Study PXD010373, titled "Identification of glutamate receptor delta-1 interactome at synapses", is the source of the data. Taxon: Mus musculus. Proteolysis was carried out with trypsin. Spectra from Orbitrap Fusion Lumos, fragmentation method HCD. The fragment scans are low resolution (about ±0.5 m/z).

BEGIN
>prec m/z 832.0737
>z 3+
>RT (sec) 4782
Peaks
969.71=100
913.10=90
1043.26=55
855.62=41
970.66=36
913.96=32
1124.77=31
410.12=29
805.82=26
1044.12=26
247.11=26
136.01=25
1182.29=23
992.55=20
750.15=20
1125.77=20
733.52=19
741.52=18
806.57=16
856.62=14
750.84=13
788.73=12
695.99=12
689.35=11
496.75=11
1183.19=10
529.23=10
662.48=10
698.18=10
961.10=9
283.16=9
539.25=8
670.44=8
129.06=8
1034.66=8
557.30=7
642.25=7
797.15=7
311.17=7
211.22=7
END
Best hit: MDYFLDVESAHRLLDVESAQR (0.99)
Cleavages seen: 11 of 20; Species: Mus musculus; Neutral mass: 2493.199 Da; Stretches of unproven order: H11-D15, V16-R21
Annotated peaks: 136.01 (imm. Y), 247.11 (b2+), 410.12 (b3+), 529.23 (a4+), 539.25 (b4-H2O+), 557.30 (b4+), 642.25 (a5+), 662.48 (y11++), 670.44 (b5+), 689.35 (y6+), 695.99 (y18+++), 698.18 (y12++), 741.52 (y13++), 750.15 (y19+++), 788.73 (y20+++), 797.15 (y14-H2O++), 805.82 (y14++), 855.62 (y15++), 913.10 (y16++), 969.71 (y17++), 1043.26 (y18++), 1124.77 (y19++), 1182.29 (y20++)